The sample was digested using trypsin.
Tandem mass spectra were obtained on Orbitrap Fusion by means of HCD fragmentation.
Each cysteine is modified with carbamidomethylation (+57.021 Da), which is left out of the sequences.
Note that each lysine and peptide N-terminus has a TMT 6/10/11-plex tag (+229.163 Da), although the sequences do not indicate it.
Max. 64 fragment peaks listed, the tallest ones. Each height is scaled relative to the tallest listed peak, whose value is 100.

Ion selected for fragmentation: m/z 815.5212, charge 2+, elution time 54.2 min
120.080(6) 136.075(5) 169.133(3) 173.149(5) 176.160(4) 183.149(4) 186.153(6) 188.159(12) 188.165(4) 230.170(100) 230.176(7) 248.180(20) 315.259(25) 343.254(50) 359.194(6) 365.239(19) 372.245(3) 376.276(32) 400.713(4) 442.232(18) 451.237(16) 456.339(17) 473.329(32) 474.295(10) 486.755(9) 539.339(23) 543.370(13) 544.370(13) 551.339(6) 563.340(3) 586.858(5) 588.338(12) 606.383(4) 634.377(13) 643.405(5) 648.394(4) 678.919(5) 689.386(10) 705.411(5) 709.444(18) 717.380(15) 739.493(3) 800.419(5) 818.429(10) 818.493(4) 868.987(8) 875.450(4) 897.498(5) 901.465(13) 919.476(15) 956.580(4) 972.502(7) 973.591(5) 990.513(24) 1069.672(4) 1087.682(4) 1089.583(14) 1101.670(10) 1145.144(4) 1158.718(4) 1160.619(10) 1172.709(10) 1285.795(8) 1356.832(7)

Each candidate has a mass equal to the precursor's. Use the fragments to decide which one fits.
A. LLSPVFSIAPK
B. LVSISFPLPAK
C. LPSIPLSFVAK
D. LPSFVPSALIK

Option A. Count the b and y ions that match: 9 for A, 6 for B, 2 for C and 2 for D.

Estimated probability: 0.99
Assigned peaks:
| m/z | ion |
|---|---|
| 120.080 | imm F |
| 230.170 | whole tag |
| 315.259 | a1+ |
| 343.254 | b1+ |
| 376.276 | y1+ |
| 456.339 | b2+ |
| 473.329 | y2+ |
| 543.370 | b3+ |
| 544.370 | y3+ |
| 739.493 | b5+ |
| 973.591 | b7+ |
| 1087.682 | y8+ |